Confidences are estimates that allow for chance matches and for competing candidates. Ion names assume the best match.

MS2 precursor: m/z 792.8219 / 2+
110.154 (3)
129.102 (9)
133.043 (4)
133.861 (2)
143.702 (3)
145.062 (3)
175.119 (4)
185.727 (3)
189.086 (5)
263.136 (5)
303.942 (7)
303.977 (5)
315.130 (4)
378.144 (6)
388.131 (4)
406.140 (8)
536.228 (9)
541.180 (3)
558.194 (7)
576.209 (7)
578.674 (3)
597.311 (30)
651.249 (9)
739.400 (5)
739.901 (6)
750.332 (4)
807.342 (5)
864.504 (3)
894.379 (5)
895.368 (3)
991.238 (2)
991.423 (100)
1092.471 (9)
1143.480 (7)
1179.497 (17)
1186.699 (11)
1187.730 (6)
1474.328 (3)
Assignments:
y1	175.119
y5	536.228
y6	651.249
y7	750.332
y8	807.342
y9	894.379
y10	991.423
y11	1092.471
y12	1179.497
b2	189.086
b4	406.140
b4-H2O	388.131
b6-H2O	576.209
a4	378.144
internal SG	145.062
imm C(cam)	133.043
Proposed sequence: TSGC(cam)STPSGVDC(cam)GSGR
Certainty: 99%
Lower-ranked matches: none
Calculated mass: 1583.6304 Da | Error: -0.7 ppm | Share of listed intensity explained: 60% | Backbone bonds with an ion: 10 of 15 | From protein: PDZ and LIM domain protein 3 (Pdlim3, A0A1B0GSX6) | Precursor neutral mass: 1583.629 Da

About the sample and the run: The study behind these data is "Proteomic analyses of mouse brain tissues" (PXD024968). The sample originates from Mus musculus. Digestion: trypsin. MS instrument: Q Exactive HF | fragmentation: HCD.